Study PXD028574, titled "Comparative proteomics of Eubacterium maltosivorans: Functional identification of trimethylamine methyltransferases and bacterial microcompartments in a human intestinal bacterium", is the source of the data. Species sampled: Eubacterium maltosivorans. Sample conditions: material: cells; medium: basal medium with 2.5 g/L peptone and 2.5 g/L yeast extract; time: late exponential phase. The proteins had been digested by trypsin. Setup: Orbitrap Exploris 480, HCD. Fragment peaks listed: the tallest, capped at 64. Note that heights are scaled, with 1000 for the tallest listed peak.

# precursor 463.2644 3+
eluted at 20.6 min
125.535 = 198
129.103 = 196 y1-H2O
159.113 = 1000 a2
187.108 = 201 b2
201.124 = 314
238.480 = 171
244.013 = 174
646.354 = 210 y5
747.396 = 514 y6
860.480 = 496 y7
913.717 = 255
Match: SVDIIITEDRVK
P(correct): 0.90
Next best: none
Mods: none; Precursor mass error: -0.3 ppm; Backbone bonds with an ion: 4 of 11; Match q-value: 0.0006; Protein: 5-formyltetrahydrofolate cyclo-ligase (CPZ25_016630, A0A4P9CB88); Residues: 173-184; Protein's organism: Eubacterium maltosivorans; Order not fixed by the main ion series: S1-V2, D3-I5, E8-K12